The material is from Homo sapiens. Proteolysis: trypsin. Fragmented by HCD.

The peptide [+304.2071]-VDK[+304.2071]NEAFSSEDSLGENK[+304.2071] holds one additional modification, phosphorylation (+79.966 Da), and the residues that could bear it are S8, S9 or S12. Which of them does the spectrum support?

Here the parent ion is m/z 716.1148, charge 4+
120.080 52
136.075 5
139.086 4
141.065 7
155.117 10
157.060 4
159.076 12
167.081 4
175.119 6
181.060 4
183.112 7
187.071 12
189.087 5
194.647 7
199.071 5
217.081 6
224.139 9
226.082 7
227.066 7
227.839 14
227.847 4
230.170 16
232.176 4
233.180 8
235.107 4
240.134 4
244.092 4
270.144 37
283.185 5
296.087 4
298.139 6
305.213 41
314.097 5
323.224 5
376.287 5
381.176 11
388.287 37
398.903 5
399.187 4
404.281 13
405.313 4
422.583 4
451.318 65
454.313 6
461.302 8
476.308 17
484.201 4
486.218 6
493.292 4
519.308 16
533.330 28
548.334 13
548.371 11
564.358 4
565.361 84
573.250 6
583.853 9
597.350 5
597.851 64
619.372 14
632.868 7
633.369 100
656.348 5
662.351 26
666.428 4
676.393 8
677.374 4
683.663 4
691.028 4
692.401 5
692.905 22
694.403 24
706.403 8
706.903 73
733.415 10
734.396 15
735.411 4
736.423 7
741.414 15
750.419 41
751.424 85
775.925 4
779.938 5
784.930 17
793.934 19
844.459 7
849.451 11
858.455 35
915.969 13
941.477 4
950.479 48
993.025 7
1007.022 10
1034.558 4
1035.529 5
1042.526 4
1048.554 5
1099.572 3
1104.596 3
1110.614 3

Site: S12. Peptide: [+304.2071]-VDK[+304.2071]NEAFSSEDS[+79.9663]LGENK[+304.2071]. Modification at S12 explains b9++ at 793.934, b10++ at 858.455 and b11++ at 915.969; modification at S9 does not. Ion evidence (b8++ at 750.419, b9++ at 793.934 and b10++ at 858.455) fits S12, not S8.

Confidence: probable, 95%
Fragment assignments: 451.32 y1 +K[+304.2071], 565.36 y2 +N, 283.19 y2++, 694.40 y3 +E, 751.42 y4 +G, 404.28 b1 +[+304.2071]-V, 519.31 b2 +D, 476.31 b3++ +K[+304.2071], 533.33 b4++ +N, 597.85 b5++ +E, 633.37 b6++ +A, 706.90 b7++ +F, 750.42 b8++ +S, 793.93 b9++ +S, 858.46 b10++ +E, 915.97 b11++ +D, 548.33 y2-NH3, 676.39 y3-H2O, 677.37 y3-NH3, 733.42 y4-H2O, 734.40 y4-NH3, 1048.55 y7-H3PO4, 741.41 b8-H2O++, 784.93 b9-H2O++, 849.45 b10-H2O++, 950.48 b12-H3PO4++, 1007.02 b13-H3PO4++, 1035.53 b14-H3PO4++, 376.29 a1, 159.08 internal GE-CO, 187.07 internal GE, 189.09 internal SE-CO, 199.07 internal SE-H2O, 217.08 internal SE, 226.08 internal NE-H2O, 235.11 internal FS, 244.09 internal NE, 120.08 Imm-F, 305.21 cleaved tag